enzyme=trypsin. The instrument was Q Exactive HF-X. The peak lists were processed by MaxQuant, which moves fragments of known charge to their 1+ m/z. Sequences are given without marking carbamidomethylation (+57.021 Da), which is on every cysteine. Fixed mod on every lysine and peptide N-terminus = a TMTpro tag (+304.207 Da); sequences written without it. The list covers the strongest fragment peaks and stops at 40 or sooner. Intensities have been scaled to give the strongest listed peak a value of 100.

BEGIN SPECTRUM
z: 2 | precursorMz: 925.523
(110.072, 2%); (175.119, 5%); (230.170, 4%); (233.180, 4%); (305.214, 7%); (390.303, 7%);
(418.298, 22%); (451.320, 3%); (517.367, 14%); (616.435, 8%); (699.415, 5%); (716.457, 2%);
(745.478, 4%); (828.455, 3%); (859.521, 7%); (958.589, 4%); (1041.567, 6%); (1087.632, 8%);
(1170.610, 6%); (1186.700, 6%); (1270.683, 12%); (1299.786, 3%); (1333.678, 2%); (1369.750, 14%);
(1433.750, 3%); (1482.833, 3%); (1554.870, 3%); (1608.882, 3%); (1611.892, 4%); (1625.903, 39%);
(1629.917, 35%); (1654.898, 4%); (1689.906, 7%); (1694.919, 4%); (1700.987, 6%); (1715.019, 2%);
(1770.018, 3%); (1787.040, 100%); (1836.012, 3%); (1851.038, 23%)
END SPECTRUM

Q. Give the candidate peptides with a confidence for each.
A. LVVENVEVLTQM(+15.99)R, 0.99

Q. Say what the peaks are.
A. y_1 175.119; cleaved tag 305.214; a_1 390.303; b_1 418.298; b_2 517.367; b_3 616.435; y_6-CH4SO 699.415; b_4 745.478; y_7-CH4SO 828.455; b_5 859.521; b_6 958.589; y_9-CH4SO 1041.567; b_7 1087.632; y_10-CH4SO 1170.610; b_8 1186.700; b_9 1299.786; y_11 1333.678

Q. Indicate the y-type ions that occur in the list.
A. y1 and y11.

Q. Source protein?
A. Nck-associated protein 1 (NCKAP1, A0A9F5IF59), residues 834 to 846.

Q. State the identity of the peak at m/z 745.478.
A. The ion b_4 gives the peak at m/z 745.478; it corresponds to the first 4 residues (LVVE), charge 1+.

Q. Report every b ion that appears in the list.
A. b1, b2, b3, b4, b5, b6, b7, b8 and b9.